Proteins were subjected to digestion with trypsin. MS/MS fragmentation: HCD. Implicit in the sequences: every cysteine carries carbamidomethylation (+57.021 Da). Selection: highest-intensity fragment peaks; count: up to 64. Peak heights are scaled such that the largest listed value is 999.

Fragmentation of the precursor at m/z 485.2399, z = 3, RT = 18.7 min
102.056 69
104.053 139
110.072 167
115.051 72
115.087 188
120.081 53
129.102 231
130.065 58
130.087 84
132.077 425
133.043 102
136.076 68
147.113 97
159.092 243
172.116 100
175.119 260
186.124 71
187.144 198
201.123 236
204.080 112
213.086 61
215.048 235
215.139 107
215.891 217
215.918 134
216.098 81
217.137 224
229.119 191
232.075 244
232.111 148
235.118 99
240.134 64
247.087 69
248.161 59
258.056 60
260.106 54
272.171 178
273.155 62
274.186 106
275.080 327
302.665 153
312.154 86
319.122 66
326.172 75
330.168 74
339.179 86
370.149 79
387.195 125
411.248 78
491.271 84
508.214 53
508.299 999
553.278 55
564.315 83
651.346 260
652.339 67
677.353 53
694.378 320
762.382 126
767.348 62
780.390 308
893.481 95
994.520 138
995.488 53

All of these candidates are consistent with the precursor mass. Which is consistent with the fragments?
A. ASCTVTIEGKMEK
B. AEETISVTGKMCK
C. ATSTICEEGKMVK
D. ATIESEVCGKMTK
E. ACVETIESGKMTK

E - ACVETIESGKMTK. Looking at matched b and y ions, we get 1 for A, 2 for B, 1 for C, 3 for D and 9 for E.

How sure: 99%
Ion assignments:
102.056  imm E
104.053  imm M
129.102  y(1)-H2O
130.087  y(1)-NH3
133.043  imm C(cam)
147.113  y(1)
204.080  a(2)
232.075  b(2)
248.161  y(2)
273.155  internal SGK
312.154  internal VET-H2O
326.172  y(6)++
330.168  internal VET
553.278  y(10)-H2O++
564.315  y(5)
651.346  y(6)
762.382  y(7)-H2O
780.390  y(7)
893.481  y(8)
994.520  y(9)